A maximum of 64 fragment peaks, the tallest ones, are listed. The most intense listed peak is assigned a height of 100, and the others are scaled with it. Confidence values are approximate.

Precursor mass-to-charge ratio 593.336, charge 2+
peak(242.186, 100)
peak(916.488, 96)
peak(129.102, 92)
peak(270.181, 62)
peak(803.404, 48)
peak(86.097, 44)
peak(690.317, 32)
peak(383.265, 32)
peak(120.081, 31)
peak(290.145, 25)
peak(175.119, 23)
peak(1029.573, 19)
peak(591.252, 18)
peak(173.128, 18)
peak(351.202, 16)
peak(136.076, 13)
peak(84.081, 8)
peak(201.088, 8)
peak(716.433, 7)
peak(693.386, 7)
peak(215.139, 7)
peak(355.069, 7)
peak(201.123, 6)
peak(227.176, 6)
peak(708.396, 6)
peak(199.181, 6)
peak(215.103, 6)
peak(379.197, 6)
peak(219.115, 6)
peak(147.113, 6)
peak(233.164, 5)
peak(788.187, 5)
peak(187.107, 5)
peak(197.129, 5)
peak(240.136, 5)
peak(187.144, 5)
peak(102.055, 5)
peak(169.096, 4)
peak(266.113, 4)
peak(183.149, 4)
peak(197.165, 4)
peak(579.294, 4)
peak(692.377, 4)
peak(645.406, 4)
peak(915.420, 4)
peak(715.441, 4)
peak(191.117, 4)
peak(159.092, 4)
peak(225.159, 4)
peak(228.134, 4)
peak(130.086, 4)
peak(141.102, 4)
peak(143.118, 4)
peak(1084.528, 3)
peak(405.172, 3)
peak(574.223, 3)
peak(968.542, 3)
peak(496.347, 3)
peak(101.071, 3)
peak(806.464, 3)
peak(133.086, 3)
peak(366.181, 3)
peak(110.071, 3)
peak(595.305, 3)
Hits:
* (cam)-VLLLVWDDR, 0.45
* (cam)-VILLVWDDR, 0.45
Observed mass: 1184.657 Da
Fragment annotation for the leading candidate:
- immonium L/I, 86.097
- a1, 129.102
- immonium W, 159.092
- y1, 175.119
- int LL-CO, 199.181
- int LL, 227.176
- a2, 242.186
- b2, 270.181
- y2, 290.145
- b3, 383.265
- y3, 405.172
- b4, 496.347
- y4-NH3, 574.223
- y4, 591.252
- y5, 690.317
- y6, 803.404
- y7, 916.488
- y8, 1029.573

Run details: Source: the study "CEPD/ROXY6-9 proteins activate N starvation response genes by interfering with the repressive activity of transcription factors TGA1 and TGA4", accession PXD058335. The biological material was derived from Arabidopsis thaliana. Enzyme: trypsin. Which instrument? Q Exactive HF. These are deconvoluted peaks, so an ion of higher charge, the precursor included, can appear at its 1+ m/z.